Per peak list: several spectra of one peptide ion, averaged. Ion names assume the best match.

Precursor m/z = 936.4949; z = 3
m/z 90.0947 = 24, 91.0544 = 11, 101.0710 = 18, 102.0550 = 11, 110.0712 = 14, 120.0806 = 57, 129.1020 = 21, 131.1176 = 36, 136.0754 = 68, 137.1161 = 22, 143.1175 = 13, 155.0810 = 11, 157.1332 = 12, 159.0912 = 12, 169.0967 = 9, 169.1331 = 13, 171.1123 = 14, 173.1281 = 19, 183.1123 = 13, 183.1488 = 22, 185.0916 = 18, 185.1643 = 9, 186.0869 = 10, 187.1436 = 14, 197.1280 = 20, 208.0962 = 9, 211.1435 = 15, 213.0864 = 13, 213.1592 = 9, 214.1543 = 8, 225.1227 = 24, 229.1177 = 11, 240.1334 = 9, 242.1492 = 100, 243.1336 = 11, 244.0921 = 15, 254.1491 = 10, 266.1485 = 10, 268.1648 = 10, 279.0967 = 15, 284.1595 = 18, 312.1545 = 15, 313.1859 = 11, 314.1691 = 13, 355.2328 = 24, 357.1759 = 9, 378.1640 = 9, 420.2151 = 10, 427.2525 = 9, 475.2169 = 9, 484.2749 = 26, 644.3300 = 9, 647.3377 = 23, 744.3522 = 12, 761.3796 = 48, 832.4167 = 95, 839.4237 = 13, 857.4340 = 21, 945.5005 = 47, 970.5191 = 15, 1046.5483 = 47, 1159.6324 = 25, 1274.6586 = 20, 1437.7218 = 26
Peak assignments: 101.0710 is imm Q | 102.0550 is imm E | 136.0754 is imm Y | 143.1175 is internal GL-CO | 171.1123 is internal GL | 185.1643 is internal LV-CO | 186.0869 is internal AN | 213.1592 is internal LV | 214.1543 is a(2) | 225.1227 is b(2)-NH3 | 229.1177 is internal DL | 242.1492 is b(2) | 243.1336 is internal LE | 244.0921 is internal ADG | 279.0967 is internal YD | 313.1859 is internal QLA | 314.1691 is y(2) | 355.2328 is b(3) | 357.1759 is internal LADG | 378.1640 is internal VYD | 427.2525 is y(3) | 484.2749 is y(4) | 647.3377 is y(5) | 744.3522 is y(6)-NH3 | 761.3796 is y(6) | 832.4167 is y(7) | 839.4237 is b(9)-H2O | 857.4340 is b(9) | 945.5005 is y(8) | 970.5191 is b(10) | 1046.5483 is y(9) | 1159.6324 is y(10) | 1274.6586 is y(11) | 1437.7218 is y(12)
Putative peptide: LQLADGSTALVTTVYDLTLANYGLER(+10.01) (prob. 99%)
PTMs: a heavy SILAC label on R26; Backbone bonds with an ion: 15 of 25; Protein: Respiratory nitrate reductase 1 alpha chain (narG, P09152); Residues: 461-486; Taxon: Escherichia coli; Stretches of unproven order: L1-Q2, A4-A9, V11-V14, E25-R26

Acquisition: Source organism: Escherichia coli. Spectra were acquired by HCD fragmentation.